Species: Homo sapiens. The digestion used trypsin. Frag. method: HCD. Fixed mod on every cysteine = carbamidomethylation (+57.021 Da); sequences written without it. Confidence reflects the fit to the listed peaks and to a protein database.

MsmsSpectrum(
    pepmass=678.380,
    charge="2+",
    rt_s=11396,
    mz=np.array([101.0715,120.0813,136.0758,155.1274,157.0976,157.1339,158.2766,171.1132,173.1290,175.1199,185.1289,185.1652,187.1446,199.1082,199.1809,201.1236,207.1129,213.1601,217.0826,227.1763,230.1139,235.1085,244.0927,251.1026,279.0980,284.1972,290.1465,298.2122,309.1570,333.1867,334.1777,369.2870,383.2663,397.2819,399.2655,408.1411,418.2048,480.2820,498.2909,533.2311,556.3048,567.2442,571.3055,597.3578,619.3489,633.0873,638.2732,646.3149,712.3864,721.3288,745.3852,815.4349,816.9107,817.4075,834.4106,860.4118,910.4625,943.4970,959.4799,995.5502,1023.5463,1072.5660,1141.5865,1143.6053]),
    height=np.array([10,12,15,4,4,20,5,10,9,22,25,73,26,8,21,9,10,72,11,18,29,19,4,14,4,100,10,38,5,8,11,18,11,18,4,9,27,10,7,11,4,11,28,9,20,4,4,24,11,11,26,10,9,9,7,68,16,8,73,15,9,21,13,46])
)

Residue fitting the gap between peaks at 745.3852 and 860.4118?
Difference 115.0266, in line with aspartate (D) (residue mass 115.0269).

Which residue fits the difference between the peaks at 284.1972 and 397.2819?
Between the peaks lies a gap of 113.0847, matching leucine or isoleucine (L/I), for which the residue mass is 113.0841.

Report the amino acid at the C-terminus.
Arginine [R].

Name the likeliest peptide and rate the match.
LVAIVDVIDQN[+0.9840]R
Probability correct: 0.95
Next best: LVAIVDVIDQ[+0.9840]NR, 0.05

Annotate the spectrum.
101.0715: Q immonium
157.1339: internal AI-CO
171.1132: internal VA
175.1199: y1
185.1289: internal AI
185.1652: a2
213.1601: b2
244.0927: internal DQ
284.1972: b3
290.1465: y2
369.2870: a4
383.2663: internal VAIV
397.2819: b4
418.2048: y3
533.2311: y4
646.3149: y5
745.3852: y6
860.4118: y7
959.4799: y8
1072.5660: y9
1143.6053: y10

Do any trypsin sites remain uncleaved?
None were missed.

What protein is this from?
Large ribosomal subunit protein eL14 (RPL14, P50914), residues 24 to 35.